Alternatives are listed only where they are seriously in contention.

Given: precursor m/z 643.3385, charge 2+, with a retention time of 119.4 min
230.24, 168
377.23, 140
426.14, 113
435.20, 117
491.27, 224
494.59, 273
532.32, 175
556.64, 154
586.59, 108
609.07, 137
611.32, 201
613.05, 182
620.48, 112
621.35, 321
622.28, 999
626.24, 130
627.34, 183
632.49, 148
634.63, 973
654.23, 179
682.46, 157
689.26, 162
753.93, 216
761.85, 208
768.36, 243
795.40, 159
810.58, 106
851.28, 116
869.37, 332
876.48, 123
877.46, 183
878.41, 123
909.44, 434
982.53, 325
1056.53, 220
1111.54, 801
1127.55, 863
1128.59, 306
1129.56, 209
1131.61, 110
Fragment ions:
377.23: b1
491.27: b2
626.24: a3
634.63: precursor-H2O²⁺
654.23: b3
768.36: b4
795.40: y6
869.37: b5
909.44: y7
982.53: b6
1111.54: b7
Call: (tmt)-FNYNTLER, probability 99%
Calculated monoisotopic mass: 1284.6665 Da; Precursor error: -3.2 ppm; Organism: Rattus norvegicus; Observed mass: 1284.662 Da; Peptide ends: one end was not made by the enzyme; Order taken from the database: none

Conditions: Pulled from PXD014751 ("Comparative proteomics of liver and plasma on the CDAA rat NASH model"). Species: Rattus norvegicus. Recorded for this sample: strain: Han Wistar (RjHan:WI); time: 12 weeks on diet; diet: CDAA and CSAA animals mixed in one TMT plex. Digestion protease: trypsin. The peptide ions were fragmented by CID; the mass spectrometer was Orbitrap Fusion Lumos. Fragment masses are of low resolution, good to about 0.5 m/z.